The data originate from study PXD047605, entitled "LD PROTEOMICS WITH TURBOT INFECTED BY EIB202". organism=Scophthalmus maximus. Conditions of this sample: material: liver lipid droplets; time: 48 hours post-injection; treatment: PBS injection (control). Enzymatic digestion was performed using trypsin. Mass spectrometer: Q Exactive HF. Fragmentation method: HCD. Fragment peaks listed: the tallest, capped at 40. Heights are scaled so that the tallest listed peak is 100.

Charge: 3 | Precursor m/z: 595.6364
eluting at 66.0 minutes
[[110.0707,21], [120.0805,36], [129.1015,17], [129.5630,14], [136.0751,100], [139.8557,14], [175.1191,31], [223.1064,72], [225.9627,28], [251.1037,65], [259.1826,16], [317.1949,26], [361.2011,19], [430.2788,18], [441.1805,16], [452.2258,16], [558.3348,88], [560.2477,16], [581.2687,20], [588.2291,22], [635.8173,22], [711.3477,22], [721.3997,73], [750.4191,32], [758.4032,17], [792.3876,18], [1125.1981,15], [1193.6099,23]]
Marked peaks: 175.1191 is y1 +R, 317.1949 is y3 +AA, 430.2788 is y4 +I, 558.3348 is y6 +GA, 721.3997 is y7 +Y, 361.2011 is y7^2, 1193.6099 is y11, 711.3477 is y13^2 +PM, 251.1037 is b2 +SY, 223.1064 is a2, 136.0751 is Y immonium
Top candidate: SYIPMTEEIYGAIAAR (firm, 99%)
PTMs: none
Formula: C80H125N19O25S
Monoisotopic mass: 1783.8815 Da
Residues whose order the peaks leave open: S1-Y2, P4-M5, T6-I9, G11-A12